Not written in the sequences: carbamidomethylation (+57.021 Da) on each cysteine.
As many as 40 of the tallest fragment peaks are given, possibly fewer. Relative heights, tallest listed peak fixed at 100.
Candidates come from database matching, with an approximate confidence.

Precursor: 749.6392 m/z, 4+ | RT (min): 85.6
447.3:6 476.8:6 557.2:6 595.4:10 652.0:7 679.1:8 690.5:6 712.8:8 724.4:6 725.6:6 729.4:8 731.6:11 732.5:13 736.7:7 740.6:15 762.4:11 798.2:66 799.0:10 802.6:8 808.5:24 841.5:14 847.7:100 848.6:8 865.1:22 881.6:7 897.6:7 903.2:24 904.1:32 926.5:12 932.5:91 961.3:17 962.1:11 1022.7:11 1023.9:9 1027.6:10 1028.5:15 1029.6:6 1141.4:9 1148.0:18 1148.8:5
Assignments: 724.4 (y6), 476.8 (y8(2+)), 712.8 (y12(2+)), 762.4 (y13(2+)), 798.2 (y14(2+)), 847.7 (y15(2+)), 904.1 (y16(2+)), 961.3 (y17(2+)), 1148.0 (y20(2+)), 841.5 (y22(3+)), 865.1 (y23(3+)), 932.5 (y25(3+)), 595.4 (b11(2+)), 652.0 (b12(2+)), 736.7 (b14(2+)), 1022.7 (b19(2+)), 557.2 (b6-17)
Sequence: SNSDAVKPYINIVAVNDKDLDNKTYAK (prob. 0.99)
Calculated monoisotopic mass: 2994.5298 Da; Precursor mass error: -0.7 ppm; Share of listed intensity explained: 65%; Protein: Lipoprotein (NWMN_0428, A0A0H3K722); Position in protein: 213-239; Neutral mass: 2994.528 Da; Stretches of unproven order: S1-N2, S3-D4, V6-K7, P8-I10, N16-D19, L20-D21, N22-K27

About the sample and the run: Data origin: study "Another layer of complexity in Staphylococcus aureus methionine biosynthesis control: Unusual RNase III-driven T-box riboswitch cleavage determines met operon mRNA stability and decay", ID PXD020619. Species: Staphylococcus aureus subsp. aureus str. Newman. Proteolytic enzyme: trypsin. Fragmentation mode: CID. Fragment m/z values are accurate only to about 0.5.